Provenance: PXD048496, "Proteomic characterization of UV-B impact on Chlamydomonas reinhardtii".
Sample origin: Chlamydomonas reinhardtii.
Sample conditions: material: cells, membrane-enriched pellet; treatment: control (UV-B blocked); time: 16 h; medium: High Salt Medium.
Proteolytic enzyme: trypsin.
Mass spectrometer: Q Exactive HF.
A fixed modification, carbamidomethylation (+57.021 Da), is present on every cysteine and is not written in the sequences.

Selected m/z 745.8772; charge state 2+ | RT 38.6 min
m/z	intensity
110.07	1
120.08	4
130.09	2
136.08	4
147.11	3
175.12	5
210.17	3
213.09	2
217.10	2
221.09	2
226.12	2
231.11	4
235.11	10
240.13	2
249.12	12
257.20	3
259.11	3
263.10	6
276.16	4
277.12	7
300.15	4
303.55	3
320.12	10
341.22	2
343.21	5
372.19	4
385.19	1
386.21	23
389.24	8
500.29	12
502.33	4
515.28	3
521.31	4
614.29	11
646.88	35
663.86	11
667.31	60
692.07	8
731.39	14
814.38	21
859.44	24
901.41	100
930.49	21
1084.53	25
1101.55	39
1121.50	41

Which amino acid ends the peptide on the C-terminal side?
Residue: lysine (K).

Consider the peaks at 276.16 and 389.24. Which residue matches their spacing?
Gap: 113.08 | Match: leucine or isoleucine (L/I) | Residue mass: 113.08

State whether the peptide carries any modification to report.
None to report.

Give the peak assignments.
| m/z | ion |
|---|---|
| 147.11 | y1 |
| 276.16 | y2 |
| 389.24 | y3 |
| 502.33 | y4 |
| 731.39 | y6 |
| 930.49 | y8 |
| 1101.55 | y10 |
| 277.12 | b2 |
| 130.09 | y1-NH3 |
| 259.11 | b2-H2O |
| 372.19 | b3-H2O |
| 614.29 | b6-H2O |
| 249.12 | a2 |
| 120.08 | imm(F) |

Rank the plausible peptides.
{"EFLGNAQNDILEK": 0.99}

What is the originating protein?
Uncharacterized protein (CHLRE_01g014000v5, A0A2K3E5T6), residues 59 to 71.

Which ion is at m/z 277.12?
m/z 277.12 represents b2, namely the first 2 residues (EF), charge 1+.

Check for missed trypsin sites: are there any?
No missed sites.

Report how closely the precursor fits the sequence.
The computed m/z is 745.8779; the error is therefore -1.0 ppm.